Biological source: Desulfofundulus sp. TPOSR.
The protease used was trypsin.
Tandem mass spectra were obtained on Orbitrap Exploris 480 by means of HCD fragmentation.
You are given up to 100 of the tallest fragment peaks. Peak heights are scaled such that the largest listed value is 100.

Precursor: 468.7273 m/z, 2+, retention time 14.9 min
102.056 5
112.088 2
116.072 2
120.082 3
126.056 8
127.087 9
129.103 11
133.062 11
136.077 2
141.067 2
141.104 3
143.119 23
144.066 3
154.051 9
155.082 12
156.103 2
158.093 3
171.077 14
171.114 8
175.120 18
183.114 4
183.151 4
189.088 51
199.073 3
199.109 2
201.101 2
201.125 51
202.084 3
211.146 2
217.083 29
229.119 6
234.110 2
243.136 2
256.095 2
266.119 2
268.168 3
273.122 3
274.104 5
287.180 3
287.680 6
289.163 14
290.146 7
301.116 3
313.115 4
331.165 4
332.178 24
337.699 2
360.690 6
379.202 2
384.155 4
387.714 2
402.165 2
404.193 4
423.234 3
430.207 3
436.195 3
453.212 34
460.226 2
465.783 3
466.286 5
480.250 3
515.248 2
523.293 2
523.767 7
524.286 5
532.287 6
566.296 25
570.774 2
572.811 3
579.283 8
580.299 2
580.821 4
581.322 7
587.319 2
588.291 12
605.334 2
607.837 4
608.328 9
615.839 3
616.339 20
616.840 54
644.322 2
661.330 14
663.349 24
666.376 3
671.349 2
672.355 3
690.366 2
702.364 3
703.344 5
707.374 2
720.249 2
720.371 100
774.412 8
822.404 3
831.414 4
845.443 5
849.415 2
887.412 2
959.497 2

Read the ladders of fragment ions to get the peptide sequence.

A precursor at m/z 468.7273 with charge 2+ means a neutral mass of 935.440 Da.

y series, C-terminal end first, starting from the mass of water plus a proton (19.018):
y1 175.120: +156.102 = R
y2 290.146: +115.026 = D
y3 453.212: +163.066 = Y
y4 566.296: +113.084 = L/I
y5 663.349: +97.053 = P
y6 720.371: +57.022 = G
y7 849.415: +129.044 = E
From the final y ion to the full peptide (MH+): 87.03 = S

b series, read from the N-terminus, starting from a proton (1.007):
b2 217.083: +216.076 = a gap (could be C + L/I, or D + T, or E + S, in either order)
b3 274.104: +57.021 = G

Record: peptide SEGPLYDR, matched; mass 935.435 Da, calculated. Note that the steps do not separate L from I.

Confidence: 0.99
Peaks accounted for: [(102.056, "imm(E)"), (112.088, "imm(R-NH3)"), (127.087, "int GP-CO"), (136.077, "imm(Y)"), (155.082, "int GP"), (158.093, "y1-NH3"), (175.120, "y1"), (183.151, "int PL-CO"), (189.088, "a2"), (199.073, "b2-H2O"), (211.146, "int PL"), (217.083, "b2"), (256.095, "b3-H2O"), (268.168, "int GPL"), (273.122, "y2-NH3"), (274.104, "b3"), (290.146, "y2"), (332.178, "y5²⁺"), (360.690, "y6²⁺"), (453.212, "y3"), (566.296, "y4"), (663.349, "y5"), (702.364, "y6-H2O"), (703.344, "y6-NH3"), (720.371, "y6"), (849.415, "y7")]